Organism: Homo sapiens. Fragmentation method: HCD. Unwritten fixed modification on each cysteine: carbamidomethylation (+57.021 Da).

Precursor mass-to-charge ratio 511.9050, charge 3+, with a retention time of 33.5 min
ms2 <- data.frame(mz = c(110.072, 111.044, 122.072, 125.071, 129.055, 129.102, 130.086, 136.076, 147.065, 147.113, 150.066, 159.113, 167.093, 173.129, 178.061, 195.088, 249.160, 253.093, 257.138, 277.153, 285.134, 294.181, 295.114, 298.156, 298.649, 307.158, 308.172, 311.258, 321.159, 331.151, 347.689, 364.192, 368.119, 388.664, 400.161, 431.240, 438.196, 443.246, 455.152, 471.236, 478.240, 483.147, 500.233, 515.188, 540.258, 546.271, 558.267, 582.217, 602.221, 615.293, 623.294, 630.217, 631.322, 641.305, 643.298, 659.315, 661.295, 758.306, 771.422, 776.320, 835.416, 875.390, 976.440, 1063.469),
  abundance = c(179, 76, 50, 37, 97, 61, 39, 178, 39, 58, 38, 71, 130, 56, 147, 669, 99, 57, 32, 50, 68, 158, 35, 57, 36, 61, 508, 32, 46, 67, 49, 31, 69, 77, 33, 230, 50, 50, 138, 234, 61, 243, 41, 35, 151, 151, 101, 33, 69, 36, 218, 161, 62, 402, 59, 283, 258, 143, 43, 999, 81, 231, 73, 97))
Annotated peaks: 110.072 = immonium H | 129.102 = y1-H2O | 130.086 = y1-NH3 | 136.076 = immonium Y | 147.113 = y1 | 167.093 = a2 | 195.088 = b2 | 253.093 = int DH | 257.138 = int HF-CO | 277.153 = y2-NH3 | 285.134 = int HF | 294.181 = y2 | 308.172 = b3 | 321.159 = b6-H2O(2+) | 331.151 = y5(2+) | 368.119 = int DDH | 388.664 = y6(2+) | 400.161 = int DHF | 431.240 = y3 | 438.196 = y7(2+) | 471.236 = b4 | 483.147 = int DDDH | 515.188 = int DDHF | 540.258 = b5-H2O | 546.271 = y4 | 558.267 = b5 | 631.322 = a6 | 641.305 = b6-H2O | 659.315 = b6 | 661.295 = y5 | 758.306 = y6-H2O | 776.320 = y6 | 875.390 = y7 | 976.440 = y8 | 1063.469 = y9
Likeliest peptide: GHIYSTVDDDHFK
Posterior probability: 99%
Chemical formula: C68H96N18O23; Precursor mass error: +2.3 ppm; Explained intensity: 76%; Protein match: Replication protein A 32 kDa subunit (RPA2, P15927); Location: 253-265; Observed mass: 1532.693 Da; Order not fixed by the main ion series: G1-H2